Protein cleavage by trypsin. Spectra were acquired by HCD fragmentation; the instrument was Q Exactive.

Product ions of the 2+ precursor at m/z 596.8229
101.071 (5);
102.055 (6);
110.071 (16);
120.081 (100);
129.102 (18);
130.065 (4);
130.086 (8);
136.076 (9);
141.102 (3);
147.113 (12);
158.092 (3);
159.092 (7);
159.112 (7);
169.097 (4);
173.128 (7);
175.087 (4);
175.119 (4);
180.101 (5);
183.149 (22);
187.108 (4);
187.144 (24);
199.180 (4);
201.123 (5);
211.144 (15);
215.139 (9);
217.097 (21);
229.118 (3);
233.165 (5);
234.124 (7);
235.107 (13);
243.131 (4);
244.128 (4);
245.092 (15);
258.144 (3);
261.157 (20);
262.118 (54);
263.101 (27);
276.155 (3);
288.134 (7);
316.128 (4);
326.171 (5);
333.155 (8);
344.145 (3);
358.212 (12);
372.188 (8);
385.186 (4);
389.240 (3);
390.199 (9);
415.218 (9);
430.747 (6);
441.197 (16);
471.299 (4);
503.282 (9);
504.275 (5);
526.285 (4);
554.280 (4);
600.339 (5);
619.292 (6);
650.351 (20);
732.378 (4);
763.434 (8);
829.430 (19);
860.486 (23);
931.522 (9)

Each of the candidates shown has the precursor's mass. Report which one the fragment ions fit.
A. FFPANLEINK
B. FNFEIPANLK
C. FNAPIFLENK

Answer: C, FNAPIFLENK. Compare the matched b and y ions: 3 for A, 3 for B and 11 for C.

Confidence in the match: confident
Ion assignments: 102.055 Imm-E | 120.081 Imm-F | 129.102 y1-H2O | 130.086 y1-NH3 | 141.102 int AP-CO | 147.113 y1 | 169.097 int AP | 183.149 int PI-CO | 211.144 int PI | 215.139 int LE-CO | 234.124 a2 | 243.131 int LE | 244.128 y2-NH3 | 245.092 b2-NH3 | 261.157 y2 | 262.118 b2 | 316.128 b3-NH3 | 333.155 b3 | 358.212 int PIF | 372.188 y3-H2O | 390.199 y3 | 430.747 y7^2+ | 471.299 int PIFL | 503.282 y4 | 600.339 int PIFLE | 650.351 y5 | 763.434 y6 | 860.486 y7 | 931.522 y8